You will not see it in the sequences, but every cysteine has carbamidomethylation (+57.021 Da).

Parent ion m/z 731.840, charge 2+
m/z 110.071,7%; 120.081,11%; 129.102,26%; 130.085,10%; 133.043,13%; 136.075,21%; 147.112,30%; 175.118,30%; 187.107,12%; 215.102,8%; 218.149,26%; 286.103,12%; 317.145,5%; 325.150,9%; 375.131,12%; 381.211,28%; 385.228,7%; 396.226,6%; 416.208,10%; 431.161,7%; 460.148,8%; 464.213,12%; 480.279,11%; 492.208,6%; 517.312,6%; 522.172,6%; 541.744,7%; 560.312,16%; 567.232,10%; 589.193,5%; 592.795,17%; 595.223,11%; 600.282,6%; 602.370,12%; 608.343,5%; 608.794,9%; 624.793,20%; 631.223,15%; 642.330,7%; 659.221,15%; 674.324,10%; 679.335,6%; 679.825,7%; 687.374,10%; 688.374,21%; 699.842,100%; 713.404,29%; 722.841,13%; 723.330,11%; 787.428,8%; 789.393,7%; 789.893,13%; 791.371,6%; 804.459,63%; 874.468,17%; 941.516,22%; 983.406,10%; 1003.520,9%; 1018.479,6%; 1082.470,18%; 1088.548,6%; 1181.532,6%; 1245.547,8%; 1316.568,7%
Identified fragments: immonium H 110.07, y(1)-H2O 129.10, y(1)-NH3 130.09, immonium C(cam) 133.04, immonium Y 136.08, y(1) 147.11, a(2) 187.11, b(2) 215.10, y(2) 218.15, b(3) 375.13, y(3) 381.21, y(4) 480.28, b(8)++ 492.21, b(4) 522.17, b(9)++ 541.74, y(10)-CH4SO++ 592.80, b(5)-CH4SO 595.22, y(5) 608.34, y(10)++ 624.79, y(11)-CH4SO++ 642.33, b(5) 659.22, y(11)++ 674.32, precursor-CH4SO++ 699.84, precursor-H2O++ 722.84, precursor-NH3++ 723.33, y(7)-NH3 787.43, y(7) 804.46, y(8) 941.52, b(8) 983.41, b(9)-CH4SO 1018.48, b(9) 1082.47, y(9) 1088.55, b(10)-CH4SO 1181.53, b(10) 1245.55, b(11) 1316.57
Matches: {"DVCM(ox)HPVQVYAK": 0.99}
Modified residues: oxidation on M4
Monoisotopic mass: 1461.6745 Da
Backbone bonds with an ion: 10 of 11

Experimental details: Proteins were subjected to digestion with trypsin. Spectra were recorded on Q Exactive using HCD fragmentation.